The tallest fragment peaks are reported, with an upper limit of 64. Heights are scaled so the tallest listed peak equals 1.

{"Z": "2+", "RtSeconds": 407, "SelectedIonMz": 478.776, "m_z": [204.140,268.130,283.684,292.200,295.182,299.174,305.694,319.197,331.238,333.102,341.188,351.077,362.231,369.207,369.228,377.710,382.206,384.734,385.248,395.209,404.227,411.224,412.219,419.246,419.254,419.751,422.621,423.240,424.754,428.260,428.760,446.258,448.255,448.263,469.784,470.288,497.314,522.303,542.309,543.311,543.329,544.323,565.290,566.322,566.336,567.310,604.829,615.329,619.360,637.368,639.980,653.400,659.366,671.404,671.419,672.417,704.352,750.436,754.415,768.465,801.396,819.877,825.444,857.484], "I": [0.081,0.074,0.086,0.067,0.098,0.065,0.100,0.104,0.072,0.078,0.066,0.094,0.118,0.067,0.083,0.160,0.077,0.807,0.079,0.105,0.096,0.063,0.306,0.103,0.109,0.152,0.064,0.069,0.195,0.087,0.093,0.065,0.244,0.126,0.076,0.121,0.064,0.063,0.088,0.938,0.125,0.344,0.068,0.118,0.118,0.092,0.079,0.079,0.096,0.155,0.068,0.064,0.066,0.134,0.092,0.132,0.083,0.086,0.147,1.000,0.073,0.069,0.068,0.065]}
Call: TSPKPDKAL (99%)
Calculated monoisotopic mass: 955.5338 Da; Bonds covered: 7 of 8; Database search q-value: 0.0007; Organism: Mus musculus
Assigned peaks: 268.130 [b(3)-H2O], 331.238 [y(3)], 377.710 [b(7)++], 384.734 [y(7)++], 404.227 [b(8)-H2O++], 412.219 [internal PDKA], 419.246 [y(8)-H2O++], 446.258 [y(4)], 543.311 [y(5)], 637.368 [internal PKPDKA], 653.400 [y(6)-H2O], 671.404 [y(6)], 750.436 [y(7)-H2O], 754.415 [b(7)], 768.465 [y(7)], 825.444 [b(8)]

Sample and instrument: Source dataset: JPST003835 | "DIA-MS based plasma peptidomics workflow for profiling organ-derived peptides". Source organism: Mus musculus. The sample: material: liver; extract: endogenous peptide extract. The samples were not digested with a protease. These spectra were measured on timsTOF HT.